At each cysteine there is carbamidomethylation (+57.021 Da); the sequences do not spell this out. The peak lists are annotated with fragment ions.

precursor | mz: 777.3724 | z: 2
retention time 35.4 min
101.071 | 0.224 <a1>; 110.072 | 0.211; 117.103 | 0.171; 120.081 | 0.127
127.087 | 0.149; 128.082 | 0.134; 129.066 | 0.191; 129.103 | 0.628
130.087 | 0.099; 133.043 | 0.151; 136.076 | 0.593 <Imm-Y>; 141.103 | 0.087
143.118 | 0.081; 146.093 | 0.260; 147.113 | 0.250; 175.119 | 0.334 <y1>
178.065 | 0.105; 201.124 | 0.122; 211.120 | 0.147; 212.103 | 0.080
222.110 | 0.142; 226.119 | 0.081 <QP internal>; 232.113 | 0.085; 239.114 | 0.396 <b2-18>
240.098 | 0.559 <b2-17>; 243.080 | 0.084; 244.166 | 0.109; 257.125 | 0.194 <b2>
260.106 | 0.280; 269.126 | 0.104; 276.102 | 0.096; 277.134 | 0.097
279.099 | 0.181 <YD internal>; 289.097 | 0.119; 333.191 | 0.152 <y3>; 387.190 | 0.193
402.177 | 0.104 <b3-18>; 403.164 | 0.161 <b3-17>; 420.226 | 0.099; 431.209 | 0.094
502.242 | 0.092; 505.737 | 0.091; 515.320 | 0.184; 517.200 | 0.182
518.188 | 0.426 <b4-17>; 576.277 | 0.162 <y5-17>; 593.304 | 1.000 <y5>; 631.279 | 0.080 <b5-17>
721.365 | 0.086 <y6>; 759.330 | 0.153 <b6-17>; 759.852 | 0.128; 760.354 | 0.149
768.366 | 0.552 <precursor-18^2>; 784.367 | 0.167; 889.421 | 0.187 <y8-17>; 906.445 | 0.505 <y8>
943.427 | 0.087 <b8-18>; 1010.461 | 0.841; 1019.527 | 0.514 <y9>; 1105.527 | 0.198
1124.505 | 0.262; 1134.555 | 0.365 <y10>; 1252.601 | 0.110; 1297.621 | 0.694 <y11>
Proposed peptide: QQYDLQGQPYGTR
Match confidence: 0.99
Modified residues: none; Calculated mass: 1552.7270 Da; Mass error: +2.1 ppm; Bond coverage: 8 of 12; Protein match: BOS complex subunit NCLN (NCLN, Q969V3); Residues: 52-64; Observed mass: 1552.730 Da

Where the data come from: The sample was obtained from Homo sapiens. Peptides were fragmented with HCD.